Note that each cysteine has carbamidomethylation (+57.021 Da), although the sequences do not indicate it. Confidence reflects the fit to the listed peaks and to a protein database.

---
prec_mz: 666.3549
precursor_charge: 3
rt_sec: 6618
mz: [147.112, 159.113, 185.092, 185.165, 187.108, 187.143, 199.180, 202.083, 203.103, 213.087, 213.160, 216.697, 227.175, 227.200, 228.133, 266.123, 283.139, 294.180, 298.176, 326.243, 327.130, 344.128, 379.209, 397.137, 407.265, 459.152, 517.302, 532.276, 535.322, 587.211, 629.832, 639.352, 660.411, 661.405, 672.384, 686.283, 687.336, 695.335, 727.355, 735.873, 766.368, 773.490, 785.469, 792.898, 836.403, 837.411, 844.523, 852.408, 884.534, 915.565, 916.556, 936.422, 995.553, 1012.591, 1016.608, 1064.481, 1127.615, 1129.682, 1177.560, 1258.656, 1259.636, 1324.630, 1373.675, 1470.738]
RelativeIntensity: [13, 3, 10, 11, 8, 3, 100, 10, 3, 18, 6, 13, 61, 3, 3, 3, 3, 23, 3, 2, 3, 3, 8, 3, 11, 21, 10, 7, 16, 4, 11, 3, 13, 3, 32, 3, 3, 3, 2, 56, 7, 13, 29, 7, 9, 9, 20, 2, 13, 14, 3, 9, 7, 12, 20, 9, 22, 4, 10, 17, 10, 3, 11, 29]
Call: ILVSNPDMDQVLHQLFK
How sure: firm, 99%
Calculated monoisotopic mass: 1996.0452 Da
Error: -1.2 ppm
Organism: Streptococcus mutans
Observed mass: 1996.043 Da
Order not fixed by the main ion series: none
Ion assignments: y1 (147.112), int(VS-CO) (159.113), int(PD-CO) (185.092), int(LV-CO) (185.165), int(VS) (187.108), a2 (199.180), int(SN) (202.083), int(PD) (213.087), int(LV) (213.160), b2 (227.175), int(QV) (228.133), int(HQ) (266.123), y2 (294.180), b3 (326.243), int(NPD) (327.130), int(PDM) (344.128), int(LHQ) (379.209), y3 (407.265), int(PDMD) (459.152), y4 (535.322), int(PDMDQ) (587.211), y10 2+ (629.832), y5 (672.384), int(PDMDQV) (686.283), y12-NH3 2+ (727.355), y12 2+ (735.873), y6 (785.469), y13 2+ (792.898), y14 2+ (836.403), y7 (884.534), y8 (1012.591), y9 (1127.615), y10 (1258.656), y11 (1373.675), y12 (1470.738)

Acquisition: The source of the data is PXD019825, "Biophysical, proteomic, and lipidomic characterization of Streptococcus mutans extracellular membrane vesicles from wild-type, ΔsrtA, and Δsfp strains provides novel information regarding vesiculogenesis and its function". Source species: Streptococcus mutans serotype C. Experimental condition: material: cytoplasmic membrane; medium: Terleckyj defined medium; genotype: srtA deletion. Protease: trypsin. The mass spectrometer used for acquisition was Q Exactive HF.